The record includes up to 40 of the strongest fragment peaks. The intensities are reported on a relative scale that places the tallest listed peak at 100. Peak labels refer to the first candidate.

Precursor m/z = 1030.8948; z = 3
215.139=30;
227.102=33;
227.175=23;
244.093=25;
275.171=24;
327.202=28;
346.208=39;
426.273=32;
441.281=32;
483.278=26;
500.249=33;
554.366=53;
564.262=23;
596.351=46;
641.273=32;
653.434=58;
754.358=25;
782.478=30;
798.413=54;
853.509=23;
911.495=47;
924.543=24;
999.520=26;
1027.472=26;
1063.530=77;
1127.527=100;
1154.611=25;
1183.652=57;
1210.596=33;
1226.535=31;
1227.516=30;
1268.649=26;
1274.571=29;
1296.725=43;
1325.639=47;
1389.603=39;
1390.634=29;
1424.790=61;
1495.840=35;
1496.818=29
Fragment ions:
- y2 +QK, 275.171
- y3 +A, 346.208
- y5 +LH, 596.351
- y7 +SD, 798.413
- y8 +L, 911.495
- y14, 1496.818
- b5, 441.281
- b6 +L, 554.366
- b7 +V, 653.434
- b8 +E, 782.478
- b9 +A, 853.509
- b10 +A, 924.543
- y23-18^2+, 1210.596
- int AAAL, 327.202
Suggested sequence: KVAAALVEAANNVDDLAGALSK(cm)LSDLHAQK
Confidence: 35%
Alternative assignments: nothing close
Neutral mass: 3089.663 Da

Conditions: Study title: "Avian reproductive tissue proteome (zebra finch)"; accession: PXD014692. The sample derives from Taeniopygia guttata. Conditions of this sample: run type: fraction series; extract: RIPA buffer protein extract, SDS-PAGE in-gel tryptic digest. The peptides result from digestion with trypsin. The fragmentation method was HCD, and the measurements were made on Q Exactive.